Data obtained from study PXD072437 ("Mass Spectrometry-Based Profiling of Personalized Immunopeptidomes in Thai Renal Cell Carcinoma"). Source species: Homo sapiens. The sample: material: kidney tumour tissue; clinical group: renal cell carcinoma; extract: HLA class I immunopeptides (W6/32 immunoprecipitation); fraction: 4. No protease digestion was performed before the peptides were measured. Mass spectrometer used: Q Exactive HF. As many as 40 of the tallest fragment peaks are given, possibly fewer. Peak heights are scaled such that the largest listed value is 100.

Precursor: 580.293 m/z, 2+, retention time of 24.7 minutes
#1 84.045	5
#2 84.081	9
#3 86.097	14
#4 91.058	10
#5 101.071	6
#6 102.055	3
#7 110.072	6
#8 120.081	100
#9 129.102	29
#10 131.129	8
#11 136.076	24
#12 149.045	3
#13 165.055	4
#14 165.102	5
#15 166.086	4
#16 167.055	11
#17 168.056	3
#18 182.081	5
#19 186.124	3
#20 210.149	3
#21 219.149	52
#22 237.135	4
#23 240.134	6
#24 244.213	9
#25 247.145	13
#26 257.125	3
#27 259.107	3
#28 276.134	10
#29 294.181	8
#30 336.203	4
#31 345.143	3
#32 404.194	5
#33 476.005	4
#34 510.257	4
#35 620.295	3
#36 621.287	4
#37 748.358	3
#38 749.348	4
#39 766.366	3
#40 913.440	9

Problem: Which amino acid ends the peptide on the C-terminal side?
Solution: Phenylalanine, written F.

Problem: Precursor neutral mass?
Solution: Taking the proton mass 1.00728 off the m/z and then multiplying by 2 gives 1158.571 Da.

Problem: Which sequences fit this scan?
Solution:
  FVFQQSEKF (confidence 99%)

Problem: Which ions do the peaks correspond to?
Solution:
166.086 y(1)
294.181 y(2)
510.257 y(4)
766.366 y(6)
913.440 y(7)
247.145 b(2)
620.295 y(5)-18
621.287 y(5)-17
748.358 y(6)-18
749.348 y(6)-17
219.149 a(2)
257.125 internal QQ
276.134 internal FQ
345.143 internal QSE
404.194 internal FQQ
84.045 immonium E-18
84.081 immonium K-17
101.071 immonium Q
102.055 immonium E
120.081 immonium F

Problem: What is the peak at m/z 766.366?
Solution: The peak at m/z 766.366 is the ion y(6), which here means the last 6 residues (QQSEKF), charge 1+.

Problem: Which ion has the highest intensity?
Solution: m/z: 120.081 | Ion: immonium F | Description: the immonium ion of phenylalanine

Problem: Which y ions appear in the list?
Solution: y1, y2, y4, y6 and y7.

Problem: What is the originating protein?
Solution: Inhibitor of nuclear factor kappa-B kinase-interacting protein (IKBIP, Q70UQ0), residues 61 to 69.